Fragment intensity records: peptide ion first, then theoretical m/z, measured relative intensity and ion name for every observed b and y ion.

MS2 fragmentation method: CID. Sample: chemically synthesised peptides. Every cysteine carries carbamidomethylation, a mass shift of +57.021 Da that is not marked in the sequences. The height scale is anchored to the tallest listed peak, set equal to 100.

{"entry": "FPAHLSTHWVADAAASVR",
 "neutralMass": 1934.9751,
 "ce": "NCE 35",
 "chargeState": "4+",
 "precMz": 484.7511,
 "mzs": [175.119, 181.113, 216.632, 227.116, 245.128, 252.150, 274.187, 283.658, 287.669, 316.166, 345.182, 359.847, 361.219, 380.701, 392.870, 416.549, 428.555, 430.235, 432.257, 446.227, 453.224, 454.891, 457.565, 478.570, 495.260, 502.249, 503.294, 523.275, 525.928, 539.267, 540.946, 564.625, 574.331, 587.962, 588.801, 591.804, 596.976, 624.320, 642.328, 653.341, 681.833, 685.844, 689.358, 717.352, 742.386, 752.870, 760.395, 788.389, 881.439, 891.447, 894.961],
 "intensities": [1, 1, 9, 1, 1, 6, 6, 1, 2, 1, 1, 1, 36, 1, 4, 5, 1, 1, 57, 1, 2, 9, 1, 18, 1, 17, 9, 1, 4, 1, 1, 3, 2, 1, 4, 1, 1, 4, 1, 1, 12, 1, 1, 100, 1, 56, 1, 4, 1, 1, 1],
 "assignment": ["y1", "y3 2+", "y4 2+", "b4 2+", "b2", "y5 2+", "y2", "b5 2+", "y6 2+", "b3", "y7 2+", "b9 3+", "y3", "y8 2+", "b10 3+", "b11 3+", "y12 3+", "y9 2+", "y4", "b8 2+", "b4", "b12 3+", "y13 3+", "b13 3+", "y14 3+", "b14 3+", "y5", "y10 2+", "b15 3+", "b9 2+", "y15 3+", "y16 3+", "y6", "b17 3+", "b10 2+", "y11 2+", "y17 3+", "b11 2+", "y12 2+", "b6", "b12 2+", "y13 2+", "y7", "b13 2+", "y14 2+", "b14 2+", "y8", "b15 2+", "b17 2+", "b8", "y17 2+"]}

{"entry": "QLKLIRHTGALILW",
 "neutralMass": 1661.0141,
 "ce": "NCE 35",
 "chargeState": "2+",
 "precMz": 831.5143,
 "mzs": [242.150, 318.181, 370.245, 431.265, 445.290, 483.329, 524.325, 544.349, 559.843, 590.353, 596.413, 615.386, 616.385, 646.896, 672.408, 672.927, 710.943, 729.469, 752.514, 767.485, 773.456, 889.573, 910.515, 990.621, 1047.642, 1066.616, 1118.679, 1179.700, 1231.763, 1292.784, 1344.847, 1420.879, 1457.932, 1533.963],
 "intensities": [1, 6, 1, 3, 2, 3, 2, 3, 6, 2, 5, 4, 24, 4, 6, 71, 14, 100, 8, 42, 10, 8, 7, 10, 28, 11, 9, 7, 7, 10, 6, 3, 2, 1],
 "assignment": ["b2", "y2", "b3", "y3", "b7 2+", "b4", "b9 2+", "y4", "b10 2+", "y10 2+", "b5", "y5", "b11 2+", "y11 2+", "y6", "b12 2+", "y12 2+", "b13 2+", "b6", "y13 2+", "y7", "b7", "y8", "b8", "b9", "y9", "b10", "y10", "b11", "y11", "b12", "y12", "b13", "y13"]}

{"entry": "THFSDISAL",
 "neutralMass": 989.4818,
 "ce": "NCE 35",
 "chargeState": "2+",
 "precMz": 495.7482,
 "mzs": [203.139, 239.114, 290.171, 351.166, 386.182, 394.682, 403.255, 430.201, 445.224, 473.214, 518.282, 588.241, 605.314, 701.325, 752.383, 788.357, 859.394],
 "intensities": [16, 1, 18, 1, 4, 2, 4, 97, 3, 5, 1, 5, 1, 36, 2, 35, 100],
 "assignment": ["y2", "b2", "y3", "b6 2+", "b3", "b7 2+", "y4", "b8 2+", "y8 2+", "b4", "y5", "b5", "y6", "b6", "y7", "b7", "b8"]}

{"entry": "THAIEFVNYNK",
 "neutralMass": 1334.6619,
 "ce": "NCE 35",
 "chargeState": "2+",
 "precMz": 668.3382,
 "mzs": [239.114, 261.156, 310.151, 350.177, 399.711, 423.235, 424.219, 456.732, 457.224, 513.766, 538.262, 538.264, 549.285, 552.278, 595.285, 617.814, 637.330, 699.346, 784.399, 798.414, 912.457, 913.441, 1026.526, 1075.521, 1097.563, 1189.564, 1234.621],
 "intensities": [33, 4, 31, 2, 1, 14, 8, 1, 1, 1, 18, 18, 1, 16, 1, 25, 12, 9, 26, 16, 8, 47, 46, 8, 100, 5, 1],
 "assignment": ["b2", "y2", "b3", "b6 2+", "b7 2+", "b4", "y3", "b8 2+", "y7 2+", "y8 2+", "y4", "b9 2+", "y9 2+", "b5", "b10 2+", "y10 2+", "y5", "b6", "y6", "b7", "b8", "y7", "y8", "b9", "y9", "b10", "y10"]}

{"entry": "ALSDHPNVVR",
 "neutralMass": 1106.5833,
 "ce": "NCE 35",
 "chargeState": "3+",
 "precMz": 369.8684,
 "mzs": [137.597, 175.119, 185.128, 187.132, 244.153, 262.627, 272.160, 274.187, 292.679, 311.153, 361.209, 373.256, 417.709, 418.722, 462.238, 467.243, 518.780, 524.246, 584.352, 621.299, 721.410, 735.342, 933.479],
 "intensities": [1, 2, 12, 1, 1, 1, 1, 1, 5, 1, 16, 1, 1, 2, 100, 1, 3, 1, 1, 1, 1, 1, 1],
 "assignment": ["y2 2+", "y1", "b2", "y3 2+", "y4 2+", "b5 2+", "b3", "y2", "y5 2+", "b6 2+", "y6 2+", "y3", "b8 2+", "y7 2+", "y8 2+", "b9 2+", "y9 2+", "b5", "y5", "b6", "y6", "b7", "b9"]}

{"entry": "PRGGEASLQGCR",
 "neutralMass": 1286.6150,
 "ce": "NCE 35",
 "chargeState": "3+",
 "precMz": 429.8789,
 "mzs": [156.095, 168.078, 175.119, 184.606, 196.589, 249.127, 254.161, 260.618, 284.646, 311.183, 317.160, 328.162, 335.150, 360.677, 368.204, 384.704, 392.171, 396.195, 448.733, 460.716, 477.244, 489.227, 497.247, 520.230, 557.259, 568.284, 633.314, 655.316, 720.346, 768.400, 791.383, 896.458, 953.480],
 "intensities": [1, 1, 3, 1, 1, 1, 2, 15, 9, 1, 21, 17, 4, 8, 1, 38, 90, 2, 52, 1, 5, 1, 5, 100, 4, 15, 8, 23, 2, 10, 1, 1, 1],
 "assignment": ["b3 2+", "y2 2+", "y1", "b4 2+", "y3 2+", "b5 2+", "b2", "y4 2+", "b6 2+", "b3", "y5 2+", "b7 2+", "y2", "y6 2+", "b4", "b8 2+", "y3", "y7 2+", "b9 2+", "y8 2+", "b10 2+", "y9 2+", "b5", "y4", "b11 2+", "b6", "y5", "b7", "y6", "b8", "y7", "b9", "b10"]}

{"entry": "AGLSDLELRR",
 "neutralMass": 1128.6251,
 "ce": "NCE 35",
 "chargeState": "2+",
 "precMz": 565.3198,
 "mzs": [175.119, 242.150, 329.182, 331.220, 343.719, 401.233, 444.209, 444.304, 444.749, 478.264, 501.291, 529.801, 557.293, 573.347, 686.336, 686.431, 799.420, 801.458, 888.490, 955.521, 1001.574, 1058.595],
 "intensities": [12, 3, 2, 2, 100, 5, 35, 35, 35, 1, 5, 6, 6, 3, 24, 24, 1, 3, 2, 26, 1, 1],
 "assignment": ["y1", "b3", "b4", "y2", "y5 2+", "y6 2+", "b5", "y3", "y7 2+", "b9 2+", "y8 2+", "y9 2+", "b6", "y4", "b7", "y5", "b8", "y6", "y7", "b9", "y8", "y9"]}

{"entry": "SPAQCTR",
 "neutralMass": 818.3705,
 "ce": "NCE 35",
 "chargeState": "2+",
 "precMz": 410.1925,
 "mzs": [175.119, 185.092, 256.129, 276.167, 282.632, 318.150, 366.677, 384.188, 436.197, 544.218, 564.256, 635.293, 645.266, 732.346],
 "intensities": [46, 37, 27, 12, 6, 76, 88, 38, 71, 6, 63, 100, 11, 3],
 "assignment": ["y1", "b2", "b3", "y2", "y4 2+", "y5 2+", "y6 2+", "b4", "y3", "b5", "y4", "y5", "b6", "y6"]}

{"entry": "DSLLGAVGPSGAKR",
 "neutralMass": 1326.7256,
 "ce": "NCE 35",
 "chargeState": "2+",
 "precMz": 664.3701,
 "mzs": [203.066, 303.214, 316.150, 336.693, 374.251, 386.227, 421.746, 429.234, 431.272, 450.257, 486.256, 506.799, 518.305, 557.293, 563.341, 577.314, 606.857, 615.357, 656.361, 672.379, 713.383, 771.447, 810.436, 842.484, 897.468, 899.506, 954.489, 1012.590, 1025.526, 1125.674, 1153.621, 1212.706],
 "intensities": [1, 1, 10, 3, 1, 2, 3, 4, 4, 15, 4, 24, 2, 17, 9, 1, 36, 39, 7, 100, 4, 53, 1, 19, 1, 73, 1, 11, 1, 1, 1, 1],
 "assignment": ["b2", "y2", "b3", "y7 2+", "y3", "y8 2+", "y9 2+", "b4", "y4", "y10 2+", "b5", "y11 2+", "y5", "b6", "y12 2+", "b13 2+", "y13 2+", "y6", "b7", "y7", "b8", "y8", "b9", "y9", "b10", "y10", "b11", "y11", "b12", "y12", "b13", "y13"]}